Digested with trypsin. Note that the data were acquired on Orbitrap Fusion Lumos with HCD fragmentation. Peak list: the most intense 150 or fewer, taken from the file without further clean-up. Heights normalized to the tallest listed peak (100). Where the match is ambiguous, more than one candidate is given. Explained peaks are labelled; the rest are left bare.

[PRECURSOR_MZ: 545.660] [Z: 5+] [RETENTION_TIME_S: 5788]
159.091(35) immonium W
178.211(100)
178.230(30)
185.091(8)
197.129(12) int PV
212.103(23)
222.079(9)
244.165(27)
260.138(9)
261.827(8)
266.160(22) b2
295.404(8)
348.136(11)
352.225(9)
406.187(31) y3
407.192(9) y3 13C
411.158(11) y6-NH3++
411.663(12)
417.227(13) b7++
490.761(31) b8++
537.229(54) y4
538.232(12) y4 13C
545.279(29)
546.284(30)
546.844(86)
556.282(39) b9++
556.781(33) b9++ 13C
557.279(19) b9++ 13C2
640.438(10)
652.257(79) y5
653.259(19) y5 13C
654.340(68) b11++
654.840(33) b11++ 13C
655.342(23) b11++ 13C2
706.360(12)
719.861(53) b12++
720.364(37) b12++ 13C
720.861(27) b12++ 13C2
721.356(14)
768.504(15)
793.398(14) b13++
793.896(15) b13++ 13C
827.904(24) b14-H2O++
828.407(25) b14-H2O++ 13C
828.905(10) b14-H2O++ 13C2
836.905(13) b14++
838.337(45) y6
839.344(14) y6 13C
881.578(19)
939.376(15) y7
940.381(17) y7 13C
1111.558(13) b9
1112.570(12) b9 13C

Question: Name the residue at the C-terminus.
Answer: Arginine (R)

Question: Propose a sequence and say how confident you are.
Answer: {"HKPFVSHFMPVMFSLTWDMAC(cam)R": 0.99}

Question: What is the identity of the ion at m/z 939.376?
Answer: The annotation at m/z 939.376 is y7, which stands for the last 7 residues (TWDMACR), charge 1+.